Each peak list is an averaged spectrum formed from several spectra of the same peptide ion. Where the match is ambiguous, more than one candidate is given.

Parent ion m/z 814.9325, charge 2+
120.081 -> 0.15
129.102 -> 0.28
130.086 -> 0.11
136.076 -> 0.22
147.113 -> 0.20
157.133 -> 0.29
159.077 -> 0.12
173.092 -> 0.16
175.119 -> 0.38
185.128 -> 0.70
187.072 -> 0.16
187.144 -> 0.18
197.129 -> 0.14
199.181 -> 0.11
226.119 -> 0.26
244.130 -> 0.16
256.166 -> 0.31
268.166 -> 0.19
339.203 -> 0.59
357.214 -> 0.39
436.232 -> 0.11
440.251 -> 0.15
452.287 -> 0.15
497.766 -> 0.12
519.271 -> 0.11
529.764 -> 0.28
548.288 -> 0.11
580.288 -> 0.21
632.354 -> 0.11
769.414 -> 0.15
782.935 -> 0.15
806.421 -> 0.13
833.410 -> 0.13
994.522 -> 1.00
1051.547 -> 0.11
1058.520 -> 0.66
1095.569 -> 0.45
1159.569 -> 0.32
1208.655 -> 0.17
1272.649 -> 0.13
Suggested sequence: LAATITPQHLM(ox)FNR
Reliability: near certain
Modified residues: oxidation on M11 | Theoretical neutral mass: 1627.8504 Da | Matched intensity: 82% | From protein: Dihydroorotase (pyrC, P05020) | Protein's organism: Escherichia coli | Order taken from the database: L1-A2, P7-Q8, H9-M11, F12-N13
Marked peaks: 120.081 [imm. F]; 157.133 [a2]; 173.092 [internal AT]; 175.119 [y1]; 185.128 [b2]; 226.119 [internal PQ]; 244.130 [internal AAT]; 256.166 [b3]; 339.203 [b4-H2O]; 357.214 [b4]; 436.232 [y3]; 440.251 [internal ITPQ]; 452.287 [b5-H2O]; 497.766 [y8-CH4SO++]; 519.271 [y4-CH4SO]; 529.764 [y8++]; 548.288 [y9-CH4SO++]; 580.288 [y9++]; 632.354 [y5-CH4SO]; 769.414 [y6-CH4SO]; 782.935 [parent-CH4SO++]; 806.421 [parent-NH3++]; 833.410 [y6]; 994.522 [y8-CH4SO]; 1058.520 [y8]; 1095.569 [y9-CH4SO]; 1159.569 [y9]; 1208.655 [y10-CH4SO]; 1272.649 [y10]

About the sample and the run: The sample is from Escherichia coli. Fragmentation method: HCD.